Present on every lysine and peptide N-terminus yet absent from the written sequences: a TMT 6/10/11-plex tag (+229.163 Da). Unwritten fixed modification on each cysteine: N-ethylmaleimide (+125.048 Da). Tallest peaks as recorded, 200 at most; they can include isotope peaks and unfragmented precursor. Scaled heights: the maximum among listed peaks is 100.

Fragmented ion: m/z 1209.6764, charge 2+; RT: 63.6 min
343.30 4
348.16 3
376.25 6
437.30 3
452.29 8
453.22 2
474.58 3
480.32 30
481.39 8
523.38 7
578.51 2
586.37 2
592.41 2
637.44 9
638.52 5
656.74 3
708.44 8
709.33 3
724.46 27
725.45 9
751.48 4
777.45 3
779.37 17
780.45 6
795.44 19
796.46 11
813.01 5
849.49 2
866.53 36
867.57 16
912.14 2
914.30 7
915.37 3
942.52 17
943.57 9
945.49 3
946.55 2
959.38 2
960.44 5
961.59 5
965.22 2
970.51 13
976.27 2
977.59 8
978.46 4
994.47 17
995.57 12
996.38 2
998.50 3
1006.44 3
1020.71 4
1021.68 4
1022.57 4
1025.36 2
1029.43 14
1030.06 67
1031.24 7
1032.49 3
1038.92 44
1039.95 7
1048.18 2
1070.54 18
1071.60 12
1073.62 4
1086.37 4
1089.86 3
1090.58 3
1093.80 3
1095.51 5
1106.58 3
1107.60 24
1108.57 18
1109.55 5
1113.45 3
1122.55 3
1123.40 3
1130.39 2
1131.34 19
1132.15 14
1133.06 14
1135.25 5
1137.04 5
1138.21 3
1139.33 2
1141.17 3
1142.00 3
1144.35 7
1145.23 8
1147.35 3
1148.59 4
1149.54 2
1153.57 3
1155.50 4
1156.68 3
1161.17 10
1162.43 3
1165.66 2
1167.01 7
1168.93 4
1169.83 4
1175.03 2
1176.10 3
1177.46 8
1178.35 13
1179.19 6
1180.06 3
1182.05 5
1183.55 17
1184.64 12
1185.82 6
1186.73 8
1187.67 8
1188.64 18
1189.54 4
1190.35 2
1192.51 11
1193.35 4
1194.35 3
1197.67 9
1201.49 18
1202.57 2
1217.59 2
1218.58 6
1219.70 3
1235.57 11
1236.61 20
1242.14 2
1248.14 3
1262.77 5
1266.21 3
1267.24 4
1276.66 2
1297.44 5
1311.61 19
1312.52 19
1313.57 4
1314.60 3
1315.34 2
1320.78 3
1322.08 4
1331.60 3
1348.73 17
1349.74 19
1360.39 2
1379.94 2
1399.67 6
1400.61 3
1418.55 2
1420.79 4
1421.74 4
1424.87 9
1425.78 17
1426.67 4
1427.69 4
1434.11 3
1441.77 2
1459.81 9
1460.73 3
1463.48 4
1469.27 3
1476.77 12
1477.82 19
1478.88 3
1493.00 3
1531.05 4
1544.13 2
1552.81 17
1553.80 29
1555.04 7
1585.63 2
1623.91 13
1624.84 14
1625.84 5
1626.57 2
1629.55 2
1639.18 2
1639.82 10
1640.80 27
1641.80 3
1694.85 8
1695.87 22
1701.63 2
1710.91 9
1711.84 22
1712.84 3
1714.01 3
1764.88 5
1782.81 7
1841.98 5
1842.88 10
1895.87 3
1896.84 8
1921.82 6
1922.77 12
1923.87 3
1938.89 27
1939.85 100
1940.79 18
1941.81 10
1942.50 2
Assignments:
y1+ +K: 376.25
y2+ +F: 523.38
y3+ +N: 637.44
y4+ +S: 724.46
y5+ +A: 795.44
y6+ +A: 866.53
y7+ +Q: 994.47
y8+ +L: 1107.60
y9+ +Q: 1235.57
y10+ +L: 1348.73
y11+ +Q: 1476.77
y12+ +Y: 1639.82
y13+ +A: 1710.91
y14+ +M: 1841.98
y15+ +P: 1938.89
y15++: 970.51
y16++ +H: 1038.92
b1+ +I: 343.30
b2+ +H: 480.32
b4+ +PM: 708.44
b5+ +A: 779.37
b6+ +Y: 942.52
b7+ +Q: 1070.54
b8+ +L: 1183.55
b9+ +Q: 1311.61
b10+ +L: 1424.87
b11+ +Q: 1552.81
b12+ +A: 1623.91
b13+ +A: 1694.85
y5-H2O+: 777.45
y8-NH3+: 1090.58
y11-NH3+: 1459.81
b8-H2O+: 1165.66
b14-NH3+: 1764.88
a2+: 452.29
a5+: 751.48
b2+ 13C: 481.39
b4+ 13C: 709.33
y4+ 13C: 725.45
b5+ 13C: 780.45
y5+ 13C: 796.46
y6+ 13C: 867.57
b6+ 13C: 943.57
y7+ 13C: 995.57
b7+ 13C: 1071.60
y8+ 13C: 1108.57
b8+ 13C: 1184.64
b9+ 13C: 1312.52
y11-NH3+ 13C: 1460.73
b12+ 13C: 1624.84
Top candidate: IHPMAYQLQLQAASNFK (0.99)
Calculated monoisotopic mass: 2417.3295 Da | Precursor mass error: +3.6 ppm | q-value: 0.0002 | From protein: Casein kinase II subunit beta (Csnk2b, P67871) | Location: 192-208 | Order not shown by the fragments: none

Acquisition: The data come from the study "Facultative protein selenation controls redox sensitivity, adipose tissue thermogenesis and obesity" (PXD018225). The sample material stems from Mus musculus. Protease: trypsin. These are CID spectra acquired on LTQ Orbitrap Velos. Fragments were measured at unit resolution, so match them within 0.5 m/z.